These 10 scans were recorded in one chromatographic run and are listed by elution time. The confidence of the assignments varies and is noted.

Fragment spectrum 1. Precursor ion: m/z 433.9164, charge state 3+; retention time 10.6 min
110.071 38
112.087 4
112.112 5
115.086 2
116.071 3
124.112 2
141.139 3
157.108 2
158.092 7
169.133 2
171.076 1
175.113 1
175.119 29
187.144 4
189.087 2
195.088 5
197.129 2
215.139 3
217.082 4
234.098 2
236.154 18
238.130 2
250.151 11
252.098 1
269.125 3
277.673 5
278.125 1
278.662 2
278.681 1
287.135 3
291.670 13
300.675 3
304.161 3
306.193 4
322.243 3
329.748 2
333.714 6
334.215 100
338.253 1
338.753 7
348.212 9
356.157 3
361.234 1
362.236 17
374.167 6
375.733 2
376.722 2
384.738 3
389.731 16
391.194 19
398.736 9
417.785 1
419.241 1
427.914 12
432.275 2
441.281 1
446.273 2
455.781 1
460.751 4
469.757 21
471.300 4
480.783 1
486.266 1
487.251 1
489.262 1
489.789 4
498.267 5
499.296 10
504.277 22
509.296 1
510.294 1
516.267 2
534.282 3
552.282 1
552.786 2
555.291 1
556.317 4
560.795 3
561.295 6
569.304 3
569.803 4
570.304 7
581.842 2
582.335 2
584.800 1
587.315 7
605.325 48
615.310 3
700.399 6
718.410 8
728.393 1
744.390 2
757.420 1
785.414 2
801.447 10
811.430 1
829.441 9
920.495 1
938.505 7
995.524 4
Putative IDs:
- (tmtpro)-GHT(-h2o)LTLSER (90%)
Precursor mass error: +0.5 ppm; Protein: Propionyl-CoA carboxylase alpha chain, mitochondrial (Pcca, Q91ZA3); Location: 510-518
Labelled peaks: [(175.119, "y1 +R"), (304.161, "y2 +E"), (391.194, "y3 +S"), (504.277, "y4 +L"), (605.325, "y5 +T"), (718.410, "y6 +L"), (801.447, "y7 +T(-h2o)"), (938.505, "y8 +H"), (469.757, "y8^2+"), (362.236, "b1 +(tmtpro)-G"), (499.296, "b2 +H"), (250.151, "b2^2+"), (582.335, "b3 +T(-h2o)"), (291.670, "b3^2+"), (348.212, "b4^2+ +L"), (398.736, "b5^2+ +T"), (157.108, "y1-H2O"), (158.092, "y1-NH3"), (287.135, "y2-NH3"), (374.167, "y3-NH3"), (486.266, "y4-H2O"), (487.251, "y4-NH3"), (587.315, "y5-H2O"), (700.399, "y6-H2O"), (920.495, "y8-H2O"), (460.751, "y8-H2O^2+"), (389.731, "b5-H2O^2+"), (446.273, "b6-H2O^2+"), (489.789, "b7-H2O^2+"), (471.300, "a2"), (427.914, "precursor-H2O^3+"), (169.133, "internal T(-h2o)L-CO"), (187.144, "internal LT-CO"), (189.087, "internal SE-CO"), (197.129, "internal T(-h2o)L"), (215.139, "internal LT"), (217.082, "internal SE"), (110.071, "imm(H)"), (112.087, "imm(R-NH3)")]

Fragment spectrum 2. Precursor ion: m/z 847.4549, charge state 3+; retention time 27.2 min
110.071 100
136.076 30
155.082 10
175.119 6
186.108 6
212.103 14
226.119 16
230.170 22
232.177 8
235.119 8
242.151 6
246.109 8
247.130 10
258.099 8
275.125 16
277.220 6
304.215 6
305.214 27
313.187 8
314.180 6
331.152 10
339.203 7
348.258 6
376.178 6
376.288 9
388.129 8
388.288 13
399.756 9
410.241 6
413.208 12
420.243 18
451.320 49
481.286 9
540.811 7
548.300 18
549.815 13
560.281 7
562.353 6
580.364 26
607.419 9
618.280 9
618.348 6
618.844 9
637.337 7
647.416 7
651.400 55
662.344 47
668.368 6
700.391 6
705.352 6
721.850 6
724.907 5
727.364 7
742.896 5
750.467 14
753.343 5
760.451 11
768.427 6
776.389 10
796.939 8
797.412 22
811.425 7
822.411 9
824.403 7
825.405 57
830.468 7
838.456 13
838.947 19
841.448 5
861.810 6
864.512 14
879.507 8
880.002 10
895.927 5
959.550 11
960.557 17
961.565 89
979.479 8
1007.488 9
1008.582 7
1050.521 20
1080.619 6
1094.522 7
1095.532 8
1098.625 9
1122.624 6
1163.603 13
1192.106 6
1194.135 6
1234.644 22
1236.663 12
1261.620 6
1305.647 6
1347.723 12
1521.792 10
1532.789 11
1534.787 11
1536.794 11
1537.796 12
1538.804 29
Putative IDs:
- (tmtpro)-DNQTAPQTLADMGGDLRK(tmtpro) picked at isotope +1 (35%)
- something unlisted (65%)
Labelled peaks: [(451.320, "y1 +K(tmtpro)"), (607.419, "y2 +R"), (304.215, "y2^2+"), (1080.619, "y7"), (540.811, "y7^2+"), (420.243, "b1 +(tmtpro)-D"), (662.344, "b3 +NQ"), (841.448, "precursor-NH3^3+"), (305.214, "whole tag")]

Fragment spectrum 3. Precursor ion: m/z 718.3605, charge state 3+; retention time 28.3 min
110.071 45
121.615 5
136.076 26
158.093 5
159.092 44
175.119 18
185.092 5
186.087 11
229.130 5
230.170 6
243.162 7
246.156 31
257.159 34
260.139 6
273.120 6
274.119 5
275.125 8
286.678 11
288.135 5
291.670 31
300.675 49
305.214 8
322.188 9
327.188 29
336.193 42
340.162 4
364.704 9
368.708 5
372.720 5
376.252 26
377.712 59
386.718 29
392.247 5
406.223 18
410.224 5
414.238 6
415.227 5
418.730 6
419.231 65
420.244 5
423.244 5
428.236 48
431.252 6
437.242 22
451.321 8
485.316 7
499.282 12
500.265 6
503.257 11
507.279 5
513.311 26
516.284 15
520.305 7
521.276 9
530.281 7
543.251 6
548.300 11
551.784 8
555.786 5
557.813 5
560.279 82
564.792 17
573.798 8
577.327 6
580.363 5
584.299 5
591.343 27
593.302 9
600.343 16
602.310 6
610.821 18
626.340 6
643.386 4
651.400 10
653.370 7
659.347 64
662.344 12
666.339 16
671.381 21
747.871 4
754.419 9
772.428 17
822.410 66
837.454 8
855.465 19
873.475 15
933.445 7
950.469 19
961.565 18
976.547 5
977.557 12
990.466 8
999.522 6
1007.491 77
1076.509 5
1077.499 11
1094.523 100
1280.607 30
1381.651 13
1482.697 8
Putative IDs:
- (tmtpro)-AHSATTWSGQYVGGAEAR (99%)
Precursor mass error: -1.2 ppm; Protein: Streptavidin (P22629); Location: 110-127
Labelled peaks: [(175.119, "y1 +R"), (246.156, "y2 +A"), (503.257, "y5 +GAE"), (560.279, "y6 +G"), (659.347, "y7 +V"), (822.410, "y8 +Y"), (950.469, "y9 +Q"), (1007.491, "y10 +G"), (1094.523, "y11 +S"), (1280.607, "y12 +W"), (1381.651, "y13 +T"), (1482.697, "y14 +T"), (376.252, "b1 +(tmtpro)-A"), (513.311, "b2 +H"), (257.159, "b2^2+"), (600.343, "b3 +S"), (300.675, "b3^2+"), (671.381, "b4 +A"), (336.193, "b4^2+"), (772.428, "b5 +T"), (386.718, "b5^2+"), (873.475, "b6 +T"), (437.242, "b6^2+"), (530.281, "b7^2+ +W"), (573.798, "b8^2+ +S"), (602.310, "b9^2+ +G"), (666.339, "b10^2+ +Q"), (747.871, "b11^2+ +Y"), (158.093, "y1-NH3"), (229.130, "y2-NH3"), (543.251, "y6-NH3"), (933.445, "y9-NH3"), (990.466, "y10-NH3"), (1076.509, "y11-H2O"), (1077.499, "y11-NH3"), (291.670, "b3-H2O^2+"), (653.370, "b4-H2O"), (327.188, "b4-H2O^2+"), (754.419, "b5-H2O"), (377.712, "b5-H2O^2+"), (855.465, "b6-H2O"), (428.236, "b6-H2O^2+"), (521.276, "b7-H2O^2+"), (564.792, "b8-H2O^2+"), (593.302, "b9-H2O^2+"), (485.316, "a2"), (643.386, "a4"), (186.087, "internal GQ"), (260.139, "internal TW-CO"), (273.120, "internal SGQ"), (274.119, "internal WS"), (288.135, "internal TW"), (110.071, "imm(H)"), (136.076, "imm(Y)"), (159.092, "imm(W)"), (305.214, "whole tag")]

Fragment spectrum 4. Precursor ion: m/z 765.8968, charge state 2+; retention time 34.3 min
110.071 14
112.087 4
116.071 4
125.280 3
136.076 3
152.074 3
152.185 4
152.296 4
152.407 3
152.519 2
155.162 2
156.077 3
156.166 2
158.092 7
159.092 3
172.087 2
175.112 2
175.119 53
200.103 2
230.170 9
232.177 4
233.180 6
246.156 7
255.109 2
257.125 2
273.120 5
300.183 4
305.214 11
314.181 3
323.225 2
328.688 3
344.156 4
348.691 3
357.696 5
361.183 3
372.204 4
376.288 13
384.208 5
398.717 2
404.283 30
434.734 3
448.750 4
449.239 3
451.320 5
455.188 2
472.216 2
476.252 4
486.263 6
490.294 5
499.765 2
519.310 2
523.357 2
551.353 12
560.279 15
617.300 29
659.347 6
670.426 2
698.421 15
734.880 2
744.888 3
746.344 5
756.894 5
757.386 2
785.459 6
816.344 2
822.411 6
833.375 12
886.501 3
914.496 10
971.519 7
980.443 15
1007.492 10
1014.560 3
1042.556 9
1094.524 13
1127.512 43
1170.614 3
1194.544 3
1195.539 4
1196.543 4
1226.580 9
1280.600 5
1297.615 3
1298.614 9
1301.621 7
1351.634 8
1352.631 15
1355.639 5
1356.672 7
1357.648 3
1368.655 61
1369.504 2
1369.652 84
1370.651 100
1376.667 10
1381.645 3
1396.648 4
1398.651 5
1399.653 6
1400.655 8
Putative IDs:
- (tmtpro)-VFFSEGAQAN(deam)R (99%)
Precursor mass error: -0.6 ppm; Protein: Methylcrotonoyl-CoA carboxylase subunit alpha, mitochondrial (Mccc1, Q99MR8); Location: 693-703
Labelled peaks: [(175.119, "y1 +R"), (361.183, "y3 +AN(deam)"), (560.279, "y5 +AQ"), (617.300, "y6 +G"), (746.344, "y7 +E"), (833.375, "y8 +S"), (980.443, "y9 +F"), (1127.512, "y10 +F"), (404.283, "b1 +(tmtpro)-V"), (551.353, "b2 +F"), (698.421, "b3 +F"), (785.459, "b4 +S"), (914.496, "b5 +E"), (971.519, "b6 +G"), (1042.556, "b7 +A"), (1170.614, "b8 +Q"), (1356.672, "b10 +AN(deam)"), (158.092, "y1-NH3"), (273.120, "y2-NH3"), (344.156, "y3-NH3"), (472.216, "y4-NH3"), (816.344, "y8-NH3"), (376.288, "a1"), (523.357, "a2"), (670.426, "a3"), (886.501, "a5"), (1014.560, "a7"), (756.894, "precursor-H2O^2+"), (757.386, "precursor-NH3^2+"), (257.125, "internal GAQ"), (112.087, "imm(R-NH3)"), (305.214, "whole tag")]

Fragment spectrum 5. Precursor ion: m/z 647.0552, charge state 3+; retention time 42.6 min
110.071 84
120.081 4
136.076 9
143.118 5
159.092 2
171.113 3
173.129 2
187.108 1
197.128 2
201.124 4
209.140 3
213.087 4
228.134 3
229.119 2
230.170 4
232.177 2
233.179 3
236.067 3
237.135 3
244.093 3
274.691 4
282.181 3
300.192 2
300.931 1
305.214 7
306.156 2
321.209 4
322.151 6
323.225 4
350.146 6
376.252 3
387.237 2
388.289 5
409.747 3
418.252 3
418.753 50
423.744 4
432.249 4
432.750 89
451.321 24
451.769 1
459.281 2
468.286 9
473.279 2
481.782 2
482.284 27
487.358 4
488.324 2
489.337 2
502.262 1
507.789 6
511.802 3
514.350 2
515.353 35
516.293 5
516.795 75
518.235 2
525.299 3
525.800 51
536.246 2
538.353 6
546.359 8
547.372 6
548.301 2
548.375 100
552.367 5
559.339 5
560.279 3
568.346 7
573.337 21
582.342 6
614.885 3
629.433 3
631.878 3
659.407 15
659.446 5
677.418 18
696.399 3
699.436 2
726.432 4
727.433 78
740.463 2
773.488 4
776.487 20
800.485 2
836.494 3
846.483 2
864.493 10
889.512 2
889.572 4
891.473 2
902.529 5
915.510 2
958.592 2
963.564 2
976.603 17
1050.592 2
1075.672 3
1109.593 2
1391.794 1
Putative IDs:
- (tmtpro)-PLPDHVSIVEPK(tmtpro) (99%)
Precursor mass error: +0.1 ppm; Protein: Small ribosomal subunit protein uS3 (Rps3, P62908); Location: 203-214
Labelled peaks: [(451.321, "y1 +K(tmtpro)"), (548.375, "y2 +P"), (274.691, "y2^2+"), (677.418, "y3 +E"), (776.487, "y4 +V"), (889.572, "y5 +I"), (976.603, "y6 +S"), (1075.672, "y7 +V"), (515.353, "b2 +(tmtpro)-PL"), (727.433, "b4 +PD"), (864.493, "b5 +H"), (432.750, "b5^2+"), (963.564, "b6 +V"), (482.284, "b6^2+"), (1050.592, "b7 +S"), (525.800, "b7^2+"), (582.342, "b8^2+ +I"), (631.878, "b9^2+ +V"), (1391.794, "b10 +E"), (696.399, "b10^2+"), (659.407, "y3-H2O"), (958.592, "y6-H2O"), (846.483, "b5-H2O"), (423.744, "b5-H2O^2+"), (473.279, "b6-H2O^2+"), (516.795, "b7-H2O^2+"), (573.337, "b8-H2O^2+"), (487.358, "a2"), (699.436, "a4"), (836.494, "a5"), (173.129, "internal SI-CO"), (187.108, "internal VS"), (201.124, "internal SI"), (209.140, "internal HV-CO"), (213.087, "internal PD"), (229.119, "internal VE"), (237.135, "internal HV"), (282.181, "internal VSI-H2O"), (300.192, "internal VSI"), (350.146, "internal PDH"), (536.246, "internal PDHVS"), (110.071, "imm(H)"), (305.214, "whole tag")]

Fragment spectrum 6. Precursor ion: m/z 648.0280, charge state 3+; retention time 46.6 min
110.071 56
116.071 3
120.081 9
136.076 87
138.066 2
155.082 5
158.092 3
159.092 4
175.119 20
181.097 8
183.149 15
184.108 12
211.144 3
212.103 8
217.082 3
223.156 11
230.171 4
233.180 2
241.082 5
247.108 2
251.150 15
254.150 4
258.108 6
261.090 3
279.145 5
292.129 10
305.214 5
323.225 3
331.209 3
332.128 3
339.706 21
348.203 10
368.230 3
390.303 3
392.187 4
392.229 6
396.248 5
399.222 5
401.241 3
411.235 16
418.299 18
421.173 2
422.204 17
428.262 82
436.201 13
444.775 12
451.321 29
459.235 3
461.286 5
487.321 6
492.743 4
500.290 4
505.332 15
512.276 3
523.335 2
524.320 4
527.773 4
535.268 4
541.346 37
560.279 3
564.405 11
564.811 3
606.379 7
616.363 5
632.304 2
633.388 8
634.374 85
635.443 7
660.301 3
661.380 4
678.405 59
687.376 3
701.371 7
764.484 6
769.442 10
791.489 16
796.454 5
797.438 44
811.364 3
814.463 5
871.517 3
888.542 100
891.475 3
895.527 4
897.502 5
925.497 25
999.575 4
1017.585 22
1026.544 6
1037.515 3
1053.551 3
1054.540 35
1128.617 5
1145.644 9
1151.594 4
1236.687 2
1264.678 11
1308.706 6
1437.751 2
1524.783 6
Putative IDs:
- (tmtpro)-LSQ(deam)YQEPIHLPGVR (99%)
Precursor mass error: -1.2 ppm; Protein: Propionyl-CoA carboxylase alpha chain, mitochondrial (Pcca, Q91ZA3); Location: 413-426
Labelled peaks: [(175.119, "y1 +R"), (331.209, "y3 +GV"), (428.262, "y4 +P"), (541.346, "y5 +L"), (678.405, "y6 +H"), (339.706, "y6^2+"), (791.489, "y7 +I"), (396.248, "y7^2+"), (888.542, "y8 +P"), (444.775, "y8^2+"), (1017.585, "y9 +E"), (1145.644, "y10 +Q"), (1308.706, "y11 +Y"), (1437.751, "y12 +Q(deam)"), (1524.783, "y13 +S"), (418.299, "b1 +(tmtpro)-L"), (505.332, "b2 +S"), (634.374, "b3 +Q(deam)"), (797.438, "b4 +Y"), (925.497, "b5 +Q"), (1054.540, "b6 +E"), (1151.594, "b7 +P"), (1264.678, "b8 +I"), (701.371, "b9^2+ +H"), (158.092, "y1-NH3"), (411.235, "y4-NH3"), (524.320, "y5-NH3"), (661.380, "y6-NH3"), (871.517, "y8-NH3"), (999.575, "y9-H2O"), (500.290, "y9-H2O^2+"), (1128.617, "y10-NH3"), (564.811, "y10-NH3^2+"), (487.321, "b2-H2O"), (616.363, "b3-H2O"), (1037.515, "b6-NH3"), (390.303, "a1"), (606.379, "a3"), (769.442, "a4"), (897.502, "a5"), (1026.544, "a6"), (1236.687, "a8"), (155.082, "internal PG"), (183.149, "internal PI-CO"), (211.144, "internal PI"), (217.082, "internal SQ(deam)"), (223.156, "internal IH-CO"), (251.150, "internal IH"), (254.150, "internal PGV"), (258.108, "internal QE"), (292.129, "internal YQ"), (348.203, "internal PIH"), (421.173, "internal Q(deam)YQ"), (461.286, "internal PIHL"), (110.071, "imm(H)"), (136.076, "imm(Y)"), (305.214, "whole tag")]

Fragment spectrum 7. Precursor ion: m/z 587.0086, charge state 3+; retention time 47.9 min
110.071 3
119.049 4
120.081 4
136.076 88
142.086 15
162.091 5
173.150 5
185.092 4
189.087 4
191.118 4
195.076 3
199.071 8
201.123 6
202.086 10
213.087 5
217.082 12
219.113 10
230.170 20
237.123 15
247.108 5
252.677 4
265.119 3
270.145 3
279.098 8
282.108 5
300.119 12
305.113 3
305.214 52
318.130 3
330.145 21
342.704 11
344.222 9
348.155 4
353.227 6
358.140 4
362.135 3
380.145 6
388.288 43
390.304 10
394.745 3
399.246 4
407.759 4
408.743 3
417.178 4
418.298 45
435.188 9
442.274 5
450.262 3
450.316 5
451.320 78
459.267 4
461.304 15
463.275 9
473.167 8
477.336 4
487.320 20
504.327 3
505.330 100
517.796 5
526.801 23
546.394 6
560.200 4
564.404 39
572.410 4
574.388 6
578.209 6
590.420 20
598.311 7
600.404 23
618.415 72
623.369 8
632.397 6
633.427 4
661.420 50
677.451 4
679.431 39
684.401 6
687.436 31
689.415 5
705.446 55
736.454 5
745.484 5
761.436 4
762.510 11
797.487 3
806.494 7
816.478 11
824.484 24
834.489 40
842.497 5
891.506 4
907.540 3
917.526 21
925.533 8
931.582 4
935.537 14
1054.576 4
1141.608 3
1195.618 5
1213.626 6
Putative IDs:
- (tmtpro)-LSISETYD(-h2o)LK(tmtpro) (50%)
- (tmtpro)-LSISET(-h2o)YDLK(tmtpro) (35%)
- something unlisted (15%)
Localization is not certain.
Protein: Alpha-1-antiproteinase (SERPINA1, P34955); Location: 313-322
Labelled peaks, taking the likeliest candidate: [(451.320, "y1 +K(tmtpro)"), (564.404, "y2 +L"), (661.420, "y3 +D(-h2o)"), (824.484, "y4 +Y"), (925.533, "y5 +T"), (1054.576, "y6 +E"), (1141.608, "y7 +S"), (418.298, "b1 +(tmtpro)-L"), (505.330, "b2 +S"), (618.415, "b3 +I"), (705.446, "b4 +S"), (834.489, "b5 +E"), (935.537, "b6 +T"), (1195.618, "b8 +YD(-h2o)"), (546.394, "y2-H2O"), (487.320, "b2-H2O"), (600.404, "b3-H2O"), (687.436, "b4-H2O"), (816.478, "b5-H2O"), (917.526, "b6-H2O"), (390.304, "a1"), (477.336, "a2"), (590.420, "a3"), (677.451, "a4"), (806.494, "a5"), (907.540, "a6"), (189.087, "internal SE-CO"), (199.071, "internal SE-H2O"), (201.123, "internal SI"), (217.082, "internal SE"), (237.123, "internal TY-CO"), (247.108, "internal TY-H2O"), (265.119, "internal TY"), (300.119, "internal SET-H2O"), (318.130, "internal SET"), (362.135, "internal TYD(-h2o)"), (136.076, "imm(Y)"), (305.214, "whole tag")]

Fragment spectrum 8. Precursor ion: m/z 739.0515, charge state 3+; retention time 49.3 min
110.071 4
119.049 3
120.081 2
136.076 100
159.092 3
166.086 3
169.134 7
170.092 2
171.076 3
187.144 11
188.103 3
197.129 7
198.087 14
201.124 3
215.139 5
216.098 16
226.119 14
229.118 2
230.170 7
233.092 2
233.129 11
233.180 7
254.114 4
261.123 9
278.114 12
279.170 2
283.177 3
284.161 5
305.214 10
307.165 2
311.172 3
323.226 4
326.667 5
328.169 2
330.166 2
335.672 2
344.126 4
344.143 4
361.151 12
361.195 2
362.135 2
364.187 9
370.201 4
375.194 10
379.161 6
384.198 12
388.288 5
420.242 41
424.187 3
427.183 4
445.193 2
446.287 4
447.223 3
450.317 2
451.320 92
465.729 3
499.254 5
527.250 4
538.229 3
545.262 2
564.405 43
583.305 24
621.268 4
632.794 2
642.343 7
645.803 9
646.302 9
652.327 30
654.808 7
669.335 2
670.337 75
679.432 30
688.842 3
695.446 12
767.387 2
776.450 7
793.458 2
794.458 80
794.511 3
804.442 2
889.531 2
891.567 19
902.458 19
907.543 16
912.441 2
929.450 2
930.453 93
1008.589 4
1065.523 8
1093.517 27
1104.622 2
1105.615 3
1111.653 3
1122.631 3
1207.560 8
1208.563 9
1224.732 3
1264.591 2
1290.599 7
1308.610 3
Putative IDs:
- (tmtpro)-N(deam)YSPYYNTIDDLK(tmtpro) (99%)
Precursor mass error: -0.7 ppm; Protein: Keratin, type I cytoskeletal 9 (KRT9, P35527); Location: 200-212
Labelled peaks: [(451.320, "y1 +K(tmtpro)"), (564.405, "y2 +L"), (679.432, "y3 +D"), (794.458, "y4 +D"), (907.543, "y5 +I"), (1008.589, "y6 +T"), (1122.631, "y7 +N"), (420.242, "b1 +(tmtpro)-N(deam)"), (583.305, "b2 +Y"), (670.337, "b3 +S"), (767.387, "b4 +P"), (930.453, "b5 +Y"), (1093.517, "b6 +Y"), (1207.560, "b7 +N"), (1308.610, "b8 +T"), (776.450, "y4-H2O"), (889.531, "y5-H2O"), (1104.622, "y7-H2O"), (1105.615, "y7-NH3"), (652.327, "b3-H2O"), (912.441, "b5-H2O"), (1290.599, "b8-H2O"), (642.343, "a3"), (902.458, "a5"), (1065.523, "a6"), (187.144, "internal TI-CO"), (188.103, "internal NT-CO"), (197.129, "internal TI-H2O"), (198.087, "internal NT-H2O"), (201.124, "internal ID-CO"), (215.139, "internal TI"), (216.098, "internal NT"), (229.118, "internal ID"), (233.129, "internal PY-CO"), (261.123, "internal PY"), (278.114, "internal YN"), (330.166, "internal TID"), (344.143, "internal IDD"), (361.151, "internal YNT-H2O"), (379.161, "internal YNT"), (424.187, "internal PYY"), (445.193, "internal TIDD"), (538.229, "internal PYYN"), (136.076, "imm(Y)"), (305.214, "whole tag"), (1208.563, "b7 M+1")]

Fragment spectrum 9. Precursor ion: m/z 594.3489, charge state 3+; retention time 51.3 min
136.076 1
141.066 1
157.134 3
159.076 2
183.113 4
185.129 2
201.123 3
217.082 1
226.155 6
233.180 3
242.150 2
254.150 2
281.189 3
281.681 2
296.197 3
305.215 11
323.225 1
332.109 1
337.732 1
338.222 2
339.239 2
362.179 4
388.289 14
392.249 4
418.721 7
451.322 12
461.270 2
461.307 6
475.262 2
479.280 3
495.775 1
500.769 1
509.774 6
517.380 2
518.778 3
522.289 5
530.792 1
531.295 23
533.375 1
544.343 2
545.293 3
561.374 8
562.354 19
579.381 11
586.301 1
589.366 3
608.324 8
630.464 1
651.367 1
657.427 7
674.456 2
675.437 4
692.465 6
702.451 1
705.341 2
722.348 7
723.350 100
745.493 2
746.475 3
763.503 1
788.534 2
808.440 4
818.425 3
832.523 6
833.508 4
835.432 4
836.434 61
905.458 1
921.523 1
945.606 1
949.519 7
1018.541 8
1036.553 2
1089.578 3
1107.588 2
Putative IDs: no confident match

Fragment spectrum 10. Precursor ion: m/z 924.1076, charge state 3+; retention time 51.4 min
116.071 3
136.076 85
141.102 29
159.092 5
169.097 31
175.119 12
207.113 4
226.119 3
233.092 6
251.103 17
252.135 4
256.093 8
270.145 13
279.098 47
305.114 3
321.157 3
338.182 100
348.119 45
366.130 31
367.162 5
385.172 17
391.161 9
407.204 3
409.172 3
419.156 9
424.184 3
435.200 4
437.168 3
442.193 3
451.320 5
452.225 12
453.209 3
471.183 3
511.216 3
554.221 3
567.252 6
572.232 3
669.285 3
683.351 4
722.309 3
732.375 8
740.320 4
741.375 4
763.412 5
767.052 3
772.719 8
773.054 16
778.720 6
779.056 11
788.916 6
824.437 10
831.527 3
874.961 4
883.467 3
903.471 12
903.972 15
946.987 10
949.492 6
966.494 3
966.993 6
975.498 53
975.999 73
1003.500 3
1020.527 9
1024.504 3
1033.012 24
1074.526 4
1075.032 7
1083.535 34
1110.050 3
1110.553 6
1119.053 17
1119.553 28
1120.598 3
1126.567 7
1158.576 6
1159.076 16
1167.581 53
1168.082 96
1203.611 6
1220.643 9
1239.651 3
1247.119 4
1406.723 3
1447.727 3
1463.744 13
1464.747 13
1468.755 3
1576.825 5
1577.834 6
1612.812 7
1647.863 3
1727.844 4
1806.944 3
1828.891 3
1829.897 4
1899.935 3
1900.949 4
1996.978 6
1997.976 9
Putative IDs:
- (tmtpro)-FGYEEM(ox)DN(deam)GYLK(tmtpro)MDNYR (25%)
- (tmtpro)-FGYEEM(ox)DNGYLK(tmtpro)MDNYR picked at isotope +1 (15%)
- something unlisted (60%)
Either deamidation, or the instrument picked a heavier isotope.
Labelled peaks, taking the likeliest candidate: [(175.119, "y1 +R"), (338.182, "y2 +Y"), (452.225, "y3 +N"), (567.252, "y4 +D"), (321.157, "y2-NH3"), (435.200, "y3-NH3"), (136.076, "imm(Y)")]

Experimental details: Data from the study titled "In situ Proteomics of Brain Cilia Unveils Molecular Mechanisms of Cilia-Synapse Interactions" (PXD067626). Organism: Mus musculus. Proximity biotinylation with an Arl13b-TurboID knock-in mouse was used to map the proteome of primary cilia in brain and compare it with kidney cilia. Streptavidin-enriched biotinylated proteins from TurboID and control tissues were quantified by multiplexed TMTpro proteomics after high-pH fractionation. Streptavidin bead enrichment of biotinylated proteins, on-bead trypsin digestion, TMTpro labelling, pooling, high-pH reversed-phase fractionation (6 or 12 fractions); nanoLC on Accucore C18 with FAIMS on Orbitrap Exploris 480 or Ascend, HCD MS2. Sample details: extract: streptavidin-enriched biotinylated proteins; fraction: fraction 5. The protease here was trypsin. Fragmentation method: HCD.